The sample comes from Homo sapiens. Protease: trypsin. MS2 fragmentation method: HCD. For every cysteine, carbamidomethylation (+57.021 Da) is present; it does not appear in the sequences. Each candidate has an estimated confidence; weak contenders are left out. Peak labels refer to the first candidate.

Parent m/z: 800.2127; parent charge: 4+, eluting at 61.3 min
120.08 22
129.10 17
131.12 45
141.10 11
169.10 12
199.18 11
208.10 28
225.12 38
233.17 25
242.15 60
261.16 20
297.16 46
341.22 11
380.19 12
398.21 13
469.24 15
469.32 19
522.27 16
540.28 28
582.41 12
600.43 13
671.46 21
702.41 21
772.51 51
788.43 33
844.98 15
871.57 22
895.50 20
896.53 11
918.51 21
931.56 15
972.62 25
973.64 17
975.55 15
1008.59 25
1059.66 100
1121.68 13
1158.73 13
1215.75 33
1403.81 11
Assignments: 600.43 is y5 | 671.46 is y6 | 772.51 is y7 | 871.57 is y8 | 972.62 is y9 | 1059.66 is y10 | 1158.73 is y11 | 1215.75 is y12 | 1403.81 is y14 | 702.41 is y14 2+ | 788.43 is y16 2+ | 844.98 is y17 2+ | 918.51 is y18 2+ | 242.15 is b2 | 129.10 is y1-H2O | 225.12 is b2-NH3 | 141.10 is int(PA-CO) | 169.10 is int(PA) | 233.17 is int(IF-CO) | 261.16 is int(IF) | 297.16 is int(QPA) | 341.22 is int(NLI) | 398.21 is int(PAQT) | 469.24 is int(PAQTA) | 469.32 is int(KNLI) | 540.28 is int(PAQTAA) | 120.08 is F immonium
Best hit: LQPAQTAAKNLIIFLGDGMGVSTVTAARILK
Certainty: 90%
Chemical formula: C143H245N39O41S
Precursor mass error: +6.6 ppm
Explained intensity: 75%
Bonds covered: 13 of 30
Precursor neutral mass: 3196.822 Da